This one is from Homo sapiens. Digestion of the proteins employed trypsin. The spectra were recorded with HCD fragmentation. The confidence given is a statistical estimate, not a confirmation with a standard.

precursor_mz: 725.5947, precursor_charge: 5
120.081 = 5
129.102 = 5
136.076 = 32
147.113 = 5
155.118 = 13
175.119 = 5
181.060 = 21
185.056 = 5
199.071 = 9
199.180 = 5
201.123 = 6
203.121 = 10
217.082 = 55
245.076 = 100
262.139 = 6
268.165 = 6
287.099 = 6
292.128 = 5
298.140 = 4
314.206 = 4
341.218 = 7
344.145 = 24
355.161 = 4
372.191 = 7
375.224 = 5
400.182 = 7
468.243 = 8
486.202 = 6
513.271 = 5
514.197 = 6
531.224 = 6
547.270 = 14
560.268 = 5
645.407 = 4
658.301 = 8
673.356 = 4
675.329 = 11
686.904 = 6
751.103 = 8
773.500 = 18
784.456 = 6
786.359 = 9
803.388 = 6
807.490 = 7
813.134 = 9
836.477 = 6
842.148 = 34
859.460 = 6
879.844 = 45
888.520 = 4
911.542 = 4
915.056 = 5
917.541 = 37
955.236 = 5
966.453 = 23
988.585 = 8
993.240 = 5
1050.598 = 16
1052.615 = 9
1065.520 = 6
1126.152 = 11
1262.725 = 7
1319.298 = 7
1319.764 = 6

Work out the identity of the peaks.
175.119 -> y1, 645.407 -> y6, 773.500 -> y7, 888.520 -> y8, 686.904 -> y12^2, 807.490 -> y14^2, 915.056 -> y16^2, 988.585 -> y17^2, 1052.615 -> y18^2, 1126.152 -> y19^2, 751.103 -> y19^3, 813.134 -> y21^3, 1262.725 -> y22^2, 842.148 -> y22^3, 879.844 -> y23^3, 917.541 -> y24^3, 955.236 -> y25^3, 993.240 -> y26^3, 1050.598 -> y28^3, 245.076 -> b2, 344.145 -> b3, 314.206 -> y6-H2O^2, 514.197 -> b5-H2O, 217.082 -> a2, 201.123 -> internal-LS, 287.099 -> internal-GDN, 341.218 -> internal-NLL, 400.182 -> internal-GDNL, 120.081 -> imm. F

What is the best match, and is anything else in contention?
DEVMGDNLLLSSVFQFSKKIRQSIDKTAGKIR [99%]

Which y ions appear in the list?
y1, y6, y7, y8, y12, y14, y16, y17, y18, y19, y21, y22, y23, y24, y25, y26 and y28.

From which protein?
Centrosomal protein of 170 kDa (CEP170, Q5SW79), residues 1409 to 1440 (shared; other genes: 1).

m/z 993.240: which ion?
Peak m/z 993.240 -> y26^3: the last 26 residues (NLLLSSVFQFSKKIRQSIDKTAGKIR), charge 3+.